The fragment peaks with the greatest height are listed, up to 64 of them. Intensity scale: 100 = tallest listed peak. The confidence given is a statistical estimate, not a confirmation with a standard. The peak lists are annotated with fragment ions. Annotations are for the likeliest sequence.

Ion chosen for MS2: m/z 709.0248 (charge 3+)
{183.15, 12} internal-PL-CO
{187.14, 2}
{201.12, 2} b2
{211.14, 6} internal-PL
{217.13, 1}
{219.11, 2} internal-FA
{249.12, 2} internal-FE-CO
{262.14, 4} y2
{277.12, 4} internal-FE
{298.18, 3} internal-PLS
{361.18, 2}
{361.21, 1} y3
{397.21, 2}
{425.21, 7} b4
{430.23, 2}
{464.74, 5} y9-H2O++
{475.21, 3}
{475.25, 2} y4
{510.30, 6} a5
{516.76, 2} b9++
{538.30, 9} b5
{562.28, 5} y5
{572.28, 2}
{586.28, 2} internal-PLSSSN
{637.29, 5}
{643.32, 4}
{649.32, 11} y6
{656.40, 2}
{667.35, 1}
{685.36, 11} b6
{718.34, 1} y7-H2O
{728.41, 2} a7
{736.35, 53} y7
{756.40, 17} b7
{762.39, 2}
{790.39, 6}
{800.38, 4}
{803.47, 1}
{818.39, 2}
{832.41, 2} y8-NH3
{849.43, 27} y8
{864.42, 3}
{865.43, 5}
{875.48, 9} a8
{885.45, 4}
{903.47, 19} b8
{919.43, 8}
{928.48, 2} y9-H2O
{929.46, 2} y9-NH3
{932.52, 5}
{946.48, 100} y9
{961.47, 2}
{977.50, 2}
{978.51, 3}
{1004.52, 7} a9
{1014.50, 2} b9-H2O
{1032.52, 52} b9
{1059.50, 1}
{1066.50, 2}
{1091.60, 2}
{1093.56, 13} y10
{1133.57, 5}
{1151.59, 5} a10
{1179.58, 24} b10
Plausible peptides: {"LSSHIFAFEFPLSSSNVDK": "confident, 99%"}
Formula: C98H145N23O30
Calculated mass: 2124.0528 Da
Mass error: -0.1 ppm
Matched intensity: 84%
Cleavages seen: 15 of 18
Species: Saccharomyces cerevisiae
Precursor neutral mass: 2124.053 Da

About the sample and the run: Sample origin: Saccharomyces cerevisiae. Recorded for this sample: material: affinity pull-down eluate. The proteins underwent trypsin digestion. Mass spectrometer used: Orbitrap Fusion Lumos. Processing: isotope clusters collapsed and converted to charge 1; other peaks left as measured.